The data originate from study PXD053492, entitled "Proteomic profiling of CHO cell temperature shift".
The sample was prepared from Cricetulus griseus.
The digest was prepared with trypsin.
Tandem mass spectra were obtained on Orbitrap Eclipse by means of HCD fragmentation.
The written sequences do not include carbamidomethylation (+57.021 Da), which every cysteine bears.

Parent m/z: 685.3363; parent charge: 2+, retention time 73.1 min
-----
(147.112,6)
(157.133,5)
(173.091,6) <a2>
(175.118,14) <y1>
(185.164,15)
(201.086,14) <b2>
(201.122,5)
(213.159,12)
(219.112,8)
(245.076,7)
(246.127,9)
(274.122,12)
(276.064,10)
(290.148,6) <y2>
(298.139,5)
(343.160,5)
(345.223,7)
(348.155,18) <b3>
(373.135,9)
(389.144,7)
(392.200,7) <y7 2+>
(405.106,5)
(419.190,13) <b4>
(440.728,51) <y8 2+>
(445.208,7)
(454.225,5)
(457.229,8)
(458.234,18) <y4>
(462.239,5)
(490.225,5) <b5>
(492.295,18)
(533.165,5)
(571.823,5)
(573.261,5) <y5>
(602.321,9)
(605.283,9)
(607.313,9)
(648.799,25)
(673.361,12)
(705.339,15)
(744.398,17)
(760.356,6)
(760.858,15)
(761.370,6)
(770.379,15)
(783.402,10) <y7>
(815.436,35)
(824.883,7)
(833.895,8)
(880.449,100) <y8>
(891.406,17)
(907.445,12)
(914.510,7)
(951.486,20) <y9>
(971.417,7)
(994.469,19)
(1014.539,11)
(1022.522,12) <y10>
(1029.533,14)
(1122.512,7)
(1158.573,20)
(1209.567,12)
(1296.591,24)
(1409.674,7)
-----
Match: AEFAAPPLDAPDR - very strong
Monoisotopic mass: 1368.6674 Da
Share of listed intensity explained: 36%
Backbone bonds with an ion: 9 of 12
Organism: Cricetulus griseus
Likely also present: LCDEQLSSQSHYDFGLR, 3+, precursor 685.64. Ions: b2 274.12, y3 345.22, y4 492.30, y6 770.38, y7 907.45, y8 994.47, y10 1209.57, y11 1296.59, y12 1409.67